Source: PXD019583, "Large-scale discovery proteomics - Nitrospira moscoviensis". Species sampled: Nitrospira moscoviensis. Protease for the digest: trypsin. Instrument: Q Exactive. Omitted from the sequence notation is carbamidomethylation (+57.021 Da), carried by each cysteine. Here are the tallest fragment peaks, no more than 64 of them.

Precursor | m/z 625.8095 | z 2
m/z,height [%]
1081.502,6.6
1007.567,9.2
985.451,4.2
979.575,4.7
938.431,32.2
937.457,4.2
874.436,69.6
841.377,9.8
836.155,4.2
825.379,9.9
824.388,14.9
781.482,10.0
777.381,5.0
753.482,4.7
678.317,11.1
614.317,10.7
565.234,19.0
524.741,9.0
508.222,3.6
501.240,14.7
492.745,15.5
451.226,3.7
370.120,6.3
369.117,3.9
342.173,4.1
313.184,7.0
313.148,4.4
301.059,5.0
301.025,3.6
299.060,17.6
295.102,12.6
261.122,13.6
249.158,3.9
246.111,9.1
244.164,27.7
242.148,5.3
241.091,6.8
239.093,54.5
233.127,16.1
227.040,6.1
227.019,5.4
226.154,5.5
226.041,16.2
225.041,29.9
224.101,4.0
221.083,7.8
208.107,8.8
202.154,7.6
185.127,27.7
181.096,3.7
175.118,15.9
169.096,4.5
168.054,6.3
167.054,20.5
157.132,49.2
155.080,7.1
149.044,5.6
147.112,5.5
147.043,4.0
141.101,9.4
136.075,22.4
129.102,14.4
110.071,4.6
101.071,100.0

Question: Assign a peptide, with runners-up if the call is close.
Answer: ALQPYLGGM[Oxidation]ER, 0.99

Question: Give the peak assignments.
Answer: 101.071: Q immonium, 136.075: Y immonium, 157.132: a2, 175.118: y1, 185.127: b2, 313.184: b3, 501.240: y5-CH4SO, 524.741: y9-H2O++, 565.234: y5, 614.317: y6-CH4SO, 678.317: y6, 777.381: y7-CH4SO, 841.377: y7, 874.436: y8-CH4SO, 938.431: y8

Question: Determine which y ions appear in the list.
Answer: y1, y5, y6, y7 and y8.

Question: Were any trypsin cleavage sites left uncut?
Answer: No.

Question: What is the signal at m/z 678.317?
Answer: What appears at m/z 678.317 is y6, namely the last 6 residues (LGGMER), charge 1+.